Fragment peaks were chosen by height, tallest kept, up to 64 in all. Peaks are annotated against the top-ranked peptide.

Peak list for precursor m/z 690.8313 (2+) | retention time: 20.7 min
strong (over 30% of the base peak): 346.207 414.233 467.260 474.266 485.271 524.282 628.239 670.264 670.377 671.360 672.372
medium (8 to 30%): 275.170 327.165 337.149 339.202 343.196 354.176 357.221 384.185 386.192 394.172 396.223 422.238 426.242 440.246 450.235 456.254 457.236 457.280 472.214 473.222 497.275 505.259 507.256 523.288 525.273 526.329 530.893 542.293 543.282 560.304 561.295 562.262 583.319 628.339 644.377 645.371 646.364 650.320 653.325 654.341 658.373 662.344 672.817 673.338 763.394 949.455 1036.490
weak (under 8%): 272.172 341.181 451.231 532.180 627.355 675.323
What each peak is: 561.295 = y5, 662.344 = y6 +T, 763.394 = y7 +T, 949.455 = y9 +GE, 1036.490 = y10 +S, 562.262 = y11^2+ +S, 543.282 = y5-18, 327.165 = b4-18
Interpretation: SGLSSGETTNDKGK
Conf.: good
Competing matches: nothing close
Calculated monoisotopic mass: 1379.6529 Da
Precursor mass error: -3.5 ppm
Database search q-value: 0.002
Stretches of unproven order: S1-L3, G6-E7, N10-K14

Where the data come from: Enzymatic digestion was performed using trypsin. Spectra from LTQ Orbitrap Velos, fragmentation method CID.